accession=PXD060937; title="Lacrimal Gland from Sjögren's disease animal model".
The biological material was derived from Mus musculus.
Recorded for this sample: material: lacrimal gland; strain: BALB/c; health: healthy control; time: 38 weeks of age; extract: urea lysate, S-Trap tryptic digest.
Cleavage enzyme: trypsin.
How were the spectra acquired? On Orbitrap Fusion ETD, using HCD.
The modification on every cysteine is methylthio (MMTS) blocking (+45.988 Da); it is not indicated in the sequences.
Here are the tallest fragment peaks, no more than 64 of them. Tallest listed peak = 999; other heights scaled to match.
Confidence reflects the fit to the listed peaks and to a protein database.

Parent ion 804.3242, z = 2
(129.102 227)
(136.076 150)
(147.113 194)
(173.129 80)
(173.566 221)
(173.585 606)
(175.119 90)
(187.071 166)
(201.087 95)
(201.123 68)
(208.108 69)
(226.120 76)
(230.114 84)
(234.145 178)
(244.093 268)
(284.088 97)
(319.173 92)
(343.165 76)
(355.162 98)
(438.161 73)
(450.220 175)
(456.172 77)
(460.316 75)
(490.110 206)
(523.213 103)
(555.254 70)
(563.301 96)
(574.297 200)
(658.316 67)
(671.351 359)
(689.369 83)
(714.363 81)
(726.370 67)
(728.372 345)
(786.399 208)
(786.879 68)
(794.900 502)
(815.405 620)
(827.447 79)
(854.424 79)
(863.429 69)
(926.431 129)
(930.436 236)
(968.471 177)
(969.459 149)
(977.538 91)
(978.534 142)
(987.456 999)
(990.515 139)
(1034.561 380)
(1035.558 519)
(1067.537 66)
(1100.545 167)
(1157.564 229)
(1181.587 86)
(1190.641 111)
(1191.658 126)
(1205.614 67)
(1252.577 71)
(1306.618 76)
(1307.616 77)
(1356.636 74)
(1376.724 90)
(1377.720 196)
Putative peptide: EGDCGLGDSGPPGTSGR - 99%
Mods: only the fixed ones; Elemental formula: C61H98N20O27S2; Monoisotopic mass: 1606.6352 Da; Explained intensity: 37%; Protein: Carboxypeptidase D (Cpd, O89001); Protein positions: 191-207; Organism: Mus musculus; Precursor neutral mass: 1606.634 Da; Stretches of unproven order: E1-G2, D3-C4, P12-T14, S15-G16
Fragment annotation:
(129.102 227) unknown
(136.076 150) unknown
(147.113 194) unknown
(173.129 80) unknown
(173.566 221) unknown
(173.585 606) unknown
(175.119 90) y1
(187.071 166) b2
(201.087 95) unknown
(201.123 68) unknown
(208.108 69) unknown
(226.120 76) unknown
(230.114 84) unknown
(234.145 178) unknown
(244.093 268) unknown
(284.088 97) b3-H2O
(319.173 92) y3
(343.165 76) int. GLGD
(355.162 98) unknown
(438.161 73) unknown
(450.220 175) unknown
(456.172 77) unknown
(460.316 75) unknown
(490.110 206) b5-H2O
(523.213 103) unknown
(555.254 70) unknown
(563.301 96) unknown
(574.297 200) y6
(658.316 67) unknown
(671.351 359) y7
(689.369 83) unknown
(714.363 81) unknown
(726.370 67) unknown
(728.372 345) y8
(786.399 208) unknown
(786.879 68) unknown
(794.900 502) unknown
(815.405 620) y9
(827.447 79) unknown
(854.424 79) unknown
(863.429 69) unknown
(926.431 129) unknown
(930.436 236) y10
(968.471 177) unknown
(969.459 149) y11-H2O
(977.538 91) unknown
(978.534 142) unknown
(987.456 999) y11
(990.515 139) unknown
(1034.561 380) unknown
(1035.558 519) unknown
(1067.537 66) unknown
(1100.545 167) y12
(1157.564 229) y13
(1181.587 86) unknown
(1190.641 111) unknown
(1191.658 126) unknown
(1205.614 67) unknown
(1252.577 71) unknown
(1306.618 76) unknown
(1307.616 77) unknown
(1356.636 74) unknown
(1376.724 90) unknown
(1377.720 196) unknown
Probably mixed in: QTGEGVGPQEYTLVK/2 at m/z 803.41, with y1 147.113, b2 230.114, y4 460.316, y8 977.538, y9 1034.561, y11 1190.641